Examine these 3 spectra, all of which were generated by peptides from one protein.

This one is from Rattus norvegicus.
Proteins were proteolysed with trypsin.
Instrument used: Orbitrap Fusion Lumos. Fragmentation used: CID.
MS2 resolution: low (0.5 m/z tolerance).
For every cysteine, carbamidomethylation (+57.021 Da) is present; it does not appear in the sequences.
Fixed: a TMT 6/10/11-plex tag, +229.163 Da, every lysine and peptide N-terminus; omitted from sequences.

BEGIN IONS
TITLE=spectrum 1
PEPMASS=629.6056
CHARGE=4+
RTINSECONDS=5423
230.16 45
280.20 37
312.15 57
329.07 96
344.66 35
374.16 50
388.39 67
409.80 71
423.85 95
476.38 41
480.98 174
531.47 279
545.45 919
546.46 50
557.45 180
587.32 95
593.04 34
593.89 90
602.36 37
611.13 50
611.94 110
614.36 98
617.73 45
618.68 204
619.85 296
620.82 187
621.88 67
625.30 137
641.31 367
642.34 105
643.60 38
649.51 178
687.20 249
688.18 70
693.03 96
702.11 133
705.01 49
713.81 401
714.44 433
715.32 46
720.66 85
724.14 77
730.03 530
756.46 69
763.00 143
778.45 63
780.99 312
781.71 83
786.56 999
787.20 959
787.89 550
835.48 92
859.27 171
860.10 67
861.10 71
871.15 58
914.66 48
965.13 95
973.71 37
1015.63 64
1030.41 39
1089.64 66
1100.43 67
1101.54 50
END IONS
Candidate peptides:
1) KTSANEPSEKDALQPGR - 99%
Assigned peaks: y3 329.07, y6 641.31, y7 756.46, y11^2 713.81, y12^2 778.45, y13^2 835.48, y14^2 871.15, y15^2 914.66, b1 587.32, b3^2 388.39, b4^2 423.85, b5^2 480.98, b6 1089.64, b6^2 545.45, b7^2 593.89, b9^2 702.11, b12^2 973.71, b12^3 649.51, b13^3 687.20, b14^3 730.03, b9-H2O^2 693.03, y8^2 or y13^3 557.45, precursor-H2O^4 625.30, y6+i 642.34

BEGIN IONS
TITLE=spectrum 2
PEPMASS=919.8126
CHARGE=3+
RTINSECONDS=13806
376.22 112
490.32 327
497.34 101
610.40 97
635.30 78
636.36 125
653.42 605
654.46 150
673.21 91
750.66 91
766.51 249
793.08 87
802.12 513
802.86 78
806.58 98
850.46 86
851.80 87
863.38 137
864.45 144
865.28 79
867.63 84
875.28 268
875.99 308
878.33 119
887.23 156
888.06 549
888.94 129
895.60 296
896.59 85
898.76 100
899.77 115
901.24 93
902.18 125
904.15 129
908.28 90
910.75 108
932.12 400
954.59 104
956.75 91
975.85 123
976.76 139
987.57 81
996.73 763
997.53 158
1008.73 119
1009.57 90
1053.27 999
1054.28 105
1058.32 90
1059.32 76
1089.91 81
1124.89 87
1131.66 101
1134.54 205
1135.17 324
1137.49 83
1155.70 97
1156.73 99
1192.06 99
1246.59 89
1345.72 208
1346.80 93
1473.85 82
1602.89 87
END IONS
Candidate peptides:
1) APVIM[+15.9949]GSTEDVQEFLEIYNK - 99%
Assigned peaks: y1 376.22, y2 490.32, y3 653.42, y4 766.51, y5 895.60, y6 1008.73, y7 1155.70, b3 497.34, b4 610.40, b9 1131.66, b10 1246.59, b11 1345.72, b12 1473.85, b13 1602.89, b13^2 802.12, b15^2 932.12, b16^2 996.73, b17^2 1053.27, b18^2 1134.54, y3-H2O 635.30, y3-NH3 636.36, b13-H2O^2 793.08, b16-H2O^2 987.57, y3+i 654.46, y5+i 896.59, y6+i 1009.57, b11+i 1346.80

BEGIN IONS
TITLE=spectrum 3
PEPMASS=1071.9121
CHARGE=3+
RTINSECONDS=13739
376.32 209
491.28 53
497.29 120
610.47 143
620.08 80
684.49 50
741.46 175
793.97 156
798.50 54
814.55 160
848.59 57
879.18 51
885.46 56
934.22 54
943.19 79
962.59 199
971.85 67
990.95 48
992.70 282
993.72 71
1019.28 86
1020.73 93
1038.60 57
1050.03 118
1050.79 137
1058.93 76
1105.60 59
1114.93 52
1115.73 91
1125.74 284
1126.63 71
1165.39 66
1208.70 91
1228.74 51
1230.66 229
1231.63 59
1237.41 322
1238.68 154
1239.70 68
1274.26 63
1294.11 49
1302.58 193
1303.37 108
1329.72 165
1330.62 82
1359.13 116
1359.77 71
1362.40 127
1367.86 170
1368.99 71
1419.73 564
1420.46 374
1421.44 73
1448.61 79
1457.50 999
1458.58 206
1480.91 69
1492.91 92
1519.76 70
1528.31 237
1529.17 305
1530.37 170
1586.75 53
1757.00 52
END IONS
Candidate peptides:
1) APVIMGSTEDVQEFLEIYNKDK - 99%
Assigned peaks: y1 376.32, y2 491.28, y3 848.59, y4 962.59, y5 1125.74, y6 1238.68, y6^2 620.08, y7 1367.86, y7^2 684.49, y8 1480.91, y9^2 814.55, y10 1757.00, y10^2 879.18, y11^2 943.19, y12^2 992.70, y13^2 1050.03, y15^2 1165.39, y16^2 1208.70, y17^2 1237.41, y18^2 1302.58, y19^2 1359.13, y21^2 1457.50, y21^3 971.85, b3 497.29, b4 610.47, b5 741.46, b6 798.50, b7 885.46, b9 1115.73, b10 1230.66, b11 1329.72, b13 1586.75, b13^2 793.97, b20^2 1362.40, b21^2 1419.73, y14-H2O^2 1105.60, b10+i 1231.63, y6+i 1239.70, b11+i 1330.62, y7+i 1368.99

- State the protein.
  Fructose-1,6-bisphosphatase 1 (Fbp1, P19112).

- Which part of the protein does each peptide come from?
  KTSANEPSEKDALQPGR (142-158), APVIMGSTEDVQEFLEIYNK (315-334), APVIMGSTEDVQEFLEIYNKDK (315-336).

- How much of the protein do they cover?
  They cover 11% of the protein, 39 of its 363 residues.